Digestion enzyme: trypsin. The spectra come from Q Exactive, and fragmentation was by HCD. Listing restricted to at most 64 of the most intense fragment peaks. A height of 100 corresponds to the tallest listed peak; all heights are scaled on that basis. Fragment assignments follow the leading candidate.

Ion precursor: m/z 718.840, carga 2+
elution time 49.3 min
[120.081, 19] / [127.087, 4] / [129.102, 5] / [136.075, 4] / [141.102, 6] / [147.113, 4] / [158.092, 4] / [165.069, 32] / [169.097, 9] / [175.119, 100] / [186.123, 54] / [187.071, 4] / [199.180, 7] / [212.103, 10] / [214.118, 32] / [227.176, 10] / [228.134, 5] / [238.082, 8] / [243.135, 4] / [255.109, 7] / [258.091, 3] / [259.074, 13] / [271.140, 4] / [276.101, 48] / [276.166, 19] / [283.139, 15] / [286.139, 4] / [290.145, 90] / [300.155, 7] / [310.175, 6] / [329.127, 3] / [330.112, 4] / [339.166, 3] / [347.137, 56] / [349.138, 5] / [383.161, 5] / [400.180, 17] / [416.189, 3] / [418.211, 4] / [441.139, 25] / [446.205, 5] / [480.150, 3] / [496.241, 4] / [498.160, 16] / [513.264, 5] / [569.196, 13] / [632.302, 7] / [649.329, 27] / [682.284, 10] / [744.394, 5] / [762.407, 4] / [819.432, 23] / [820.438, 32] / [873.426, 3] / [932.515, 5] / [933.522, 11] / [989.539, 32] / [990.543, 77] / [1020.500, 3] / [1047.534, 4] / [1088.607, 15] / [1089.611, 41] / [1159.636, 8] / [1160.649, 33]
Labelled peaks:
* 175.12 = y1 +R
* 290.15 = y2 +D
* 441.14 = y3 +C[Trioxidation]
* 498.16 = y4 +G
* 569.20 = y5 +A
* 682.28 = y6 +L
* 214.12 = b2 +NV
* 271.14 = b3 +G
* 400.18 = b4 +E
* 513.26 = b5 +I
* 158.09 = y1-NH3
* 480.15 = y4-H2O
* 496.24 = b5-NH3
* 186.12 = a2
* 286.14 = int(VGE)
* 300.16 = int(GEI)
Best hit: NVGEIIELAGC[Trioxidation]DR, probability 90%
PTMs: trioxidation on C11
Calculated monoisotopic mass: 1435.6613 Da
Matched intensity: 37%
Backbone bonds with an ion: 10 of 12
Measured neutral mass: 1435.665 Da